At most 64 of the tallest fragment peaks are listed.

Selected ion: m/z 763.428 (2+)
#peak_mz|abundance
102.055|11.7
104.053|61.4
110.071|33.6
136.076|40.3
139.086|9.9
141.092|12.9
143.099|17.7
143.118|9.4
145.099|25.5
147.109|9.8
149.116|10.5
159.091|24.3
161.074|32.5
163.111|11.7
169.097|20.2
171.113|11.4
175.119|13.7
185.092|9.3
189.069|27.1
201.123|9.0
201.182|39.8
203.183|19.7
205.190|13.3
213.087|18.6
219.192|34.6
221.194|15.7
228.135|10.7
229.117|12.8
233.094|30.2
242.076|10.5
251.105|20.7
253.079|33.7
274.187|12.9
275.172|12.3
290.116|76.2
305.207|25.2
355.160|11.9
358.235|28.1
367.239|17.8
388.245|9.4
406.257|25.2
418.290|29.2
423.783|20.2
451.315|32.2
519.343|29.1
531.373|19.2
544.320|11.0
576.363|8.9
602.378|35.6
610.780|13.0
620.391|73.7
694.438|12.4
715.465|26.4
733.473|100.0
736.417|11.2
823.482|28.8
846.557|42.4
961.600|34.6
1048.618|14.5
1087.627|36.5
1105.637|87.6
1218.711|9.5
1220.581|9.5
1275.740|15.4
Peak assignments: 102.06 is y1-H2O; 104.05 is immonium M; 143.12 is internal-GI-CO; 161.07 is internal-GM-CO; 171.11 is internal-GI; 189.07 is internal-GM; 201.12 is internal-ID-CO; 228.14 is internal-GIG; 229.12 is internal-ID; 233.09 is y2-H2O; 251.11 is y2; 290.12 is y3-H2O; 406.26 is b1; 519.34 is b2; 602.38 is b3-H2O; 620.39 is b3; 715.47 is b4-H2O; 733.47 is b4; 846.56 is b5; 1048.62 is b7; 1087.63 is b8-H2O; 1105.64 is b8; 1218.71 is b9; 1275.74 is b10
Candidate: (itraq8)-TLTIIDSGIGMT
Reliability: confident, 99%
PTMs: an iTRAQ 8-plex tag on the N-terminus
Elemental formula: C59[13C]7H116N15[15N]O22S
Calculated monoisotopic mass: 1524.8376 Da
Backbone bonds with an ion: 9 of 11
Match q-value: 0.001
Measured neutral mass: 1524.841 Da

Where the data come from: Sample: Penaeus vannamei. Recorded for this sample: material: hepatopancreas; treatment: white spot syndrome virus infection; time: 12 h post infection. Enzyme used for proteolysis: trypsin. Instrument of acquisition: Q Exactive HF.